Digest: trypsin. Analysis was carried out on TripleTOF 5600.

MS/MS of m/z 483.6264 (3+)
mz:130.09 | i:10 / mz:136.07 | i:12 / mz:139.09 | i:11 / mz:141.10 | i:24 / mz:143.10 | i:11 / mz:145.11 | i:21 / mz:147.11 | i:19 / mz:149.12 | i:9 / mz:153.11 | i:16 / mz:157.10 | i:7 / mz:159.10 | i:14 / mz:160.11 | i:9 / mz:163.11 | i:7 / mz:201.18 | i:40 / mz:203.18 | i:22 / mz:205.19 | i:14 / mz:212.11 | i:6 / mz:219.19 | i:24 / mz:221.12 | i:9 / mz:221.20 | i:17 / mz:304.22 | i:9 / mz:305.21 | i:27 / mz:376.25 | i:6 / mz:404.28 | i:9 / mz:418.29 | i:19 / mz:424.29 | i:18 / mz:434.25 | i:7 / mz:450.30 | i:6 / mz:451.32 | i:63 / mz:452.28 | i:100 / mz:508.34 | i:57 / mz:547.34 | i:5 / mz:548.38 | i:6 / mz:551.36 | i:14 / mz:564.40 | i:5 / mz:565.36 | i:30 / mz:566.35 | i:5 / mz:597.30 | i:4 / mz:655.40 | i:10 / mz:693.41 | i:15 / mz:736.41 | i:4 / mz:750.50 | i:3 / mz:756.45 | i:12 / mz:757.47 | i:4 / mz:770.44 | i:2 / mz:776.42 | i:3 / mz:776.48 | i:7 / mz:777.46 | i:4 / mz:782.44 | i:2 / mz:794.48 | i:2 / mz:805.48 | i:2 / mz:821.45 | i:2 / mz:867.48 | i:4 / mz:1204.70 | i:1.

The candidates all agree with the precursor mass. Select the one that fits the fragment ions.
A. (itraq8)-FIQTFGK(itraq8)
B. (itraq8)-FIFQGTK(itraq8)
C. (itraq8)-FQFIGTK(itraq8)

A. Matched b and y ions: 6 for A, 3 for B and 2 for C.

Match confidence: 0.99
Peak annotations:
305.21	cleaved tag
424.29	a1
434.25	y5-NH3++
451.32	y1
452.28	b1
508.34	y2
547.34	b2-H2O
565.36	b2
655.40	y3
693.41	b3
756.45	y4
867.48	y5-NH3